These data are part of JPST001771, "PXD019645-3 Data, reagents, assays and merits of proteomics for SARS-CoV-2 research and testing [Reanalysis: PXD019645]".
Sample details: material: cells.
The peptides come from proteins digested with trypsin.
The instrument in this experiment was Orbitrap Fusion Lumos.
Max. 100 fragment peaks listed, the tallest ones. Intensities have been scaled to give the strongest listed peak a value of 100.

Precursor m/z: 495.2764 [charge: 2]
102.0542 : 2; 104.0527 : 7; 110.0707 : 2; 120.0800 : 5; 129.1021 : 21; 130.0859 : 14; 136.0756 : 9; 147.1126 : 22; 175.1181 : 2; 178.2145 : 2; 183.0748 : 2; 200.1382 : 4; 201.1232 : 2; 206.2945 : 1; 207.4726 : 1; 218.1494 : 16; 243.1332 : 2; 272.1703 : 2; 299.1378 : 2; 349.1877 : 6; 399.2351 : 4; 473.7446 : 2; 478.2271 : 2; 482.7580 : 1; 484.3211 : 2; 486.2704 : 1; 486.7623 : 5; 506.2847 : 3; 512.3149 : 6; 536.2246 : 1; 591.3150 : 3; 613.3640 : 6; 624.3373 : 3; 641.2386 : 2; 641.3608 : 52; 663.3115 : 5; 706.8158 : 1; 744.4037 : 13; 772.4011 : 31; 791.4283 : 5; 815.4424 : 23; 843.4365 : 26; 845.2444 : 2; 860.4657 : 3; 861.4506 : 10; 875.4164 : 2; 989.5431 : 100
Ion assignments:
- 102.0542: imm E
- 104.0527: imm M
- 129.1021: y1-H2O
- 130.0859: y1-NH3
- 147.1126: y1
- 200.1382: y2-H2O
- 201.1232: y2-NH3
- 218.1494: y2
- 243.1332: internal-LE
- 349.1877: y3
- 399.2351: b3
- 478.2271: y4
- 484.3211: a4
- 486.2704: parent-H2O^2
- 486.7623: parent-NH3^2
- 512.3149: b4
- 591.3150: y5
- 613.3640: a5
- 624.3373: b5-NH3
- 641.3608: b5
- 744.4037: a6
- 772.4011: b6
- 815.4424: a7
- 843.4365: b7
- 989.5431: parent
Peptide candidates:
- RLELEMAK | very strong
PTMs: none | Formula: C42H76N12O13S | Calculated monoisotopic mass: 988.5376 Da | Precursor error: +0.7 ppm | Intensity explained: 85% | Bond coverage: 5 of 7 | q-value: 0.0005 | Residues the ladder does not order: R1-E3